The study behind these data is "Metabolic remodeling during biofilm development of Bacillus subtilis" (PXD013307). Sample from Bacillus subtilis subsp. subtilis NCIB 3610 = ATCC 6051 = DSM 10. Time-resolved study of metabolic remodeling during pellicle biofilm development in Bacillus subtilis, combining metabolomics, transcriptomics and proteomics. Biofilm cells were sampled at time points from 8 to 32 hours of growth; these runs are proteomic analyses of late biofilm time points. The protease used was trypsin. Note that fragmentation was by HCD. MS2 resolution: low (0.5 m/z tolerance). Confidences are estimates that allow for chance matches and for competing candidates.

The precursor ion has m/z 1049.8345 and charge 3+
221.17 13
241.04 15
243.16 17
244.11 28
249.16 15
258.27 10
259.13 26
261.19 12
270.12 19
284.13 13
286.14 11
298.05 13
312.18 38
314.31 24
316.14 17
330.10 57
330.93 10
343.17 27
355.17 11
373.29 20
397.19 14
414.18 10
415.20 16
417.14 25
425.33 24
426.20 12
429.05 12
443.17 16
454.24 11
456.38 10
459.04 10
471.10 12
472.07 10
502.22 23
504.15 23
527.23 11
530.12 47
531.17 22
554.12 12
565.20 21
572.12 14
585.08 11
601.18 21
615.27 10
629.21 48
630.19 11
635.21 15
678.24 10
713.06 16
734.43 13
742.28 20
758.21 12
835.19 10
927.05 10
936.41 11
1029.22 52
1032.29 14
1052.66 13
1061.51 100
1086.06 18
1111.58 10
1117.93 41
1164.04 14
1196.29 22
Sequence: EEALEWGVLPGDM(ox)IVPHFEFTVMNNEK
How sure: 90%
Also possible: none in contention
Elemental formula: C142H211N33O44S2; Calculated mass: 3146.4729 Da; Error: +2.8 ppm; Share of listed intensity explained: 23%; Backbone bonds with an ion: 10 of 26; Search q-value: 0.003; Taxon: Bacillus subtilis; Stretches of unproven order: E1-A3, G7-V8, L9-F18, E19-F20, N24-K27
What each peak is:
241.04  b2-H2O
259.13  b2 or y2-NH3
312.18  b3-H2O
330.10  b3
443.17  b4
504.15  y4
572.12  b5
635.21  y5
734.43  y6
758.21  b6
835.19  y7
1111.58  y9
1117.93  y19++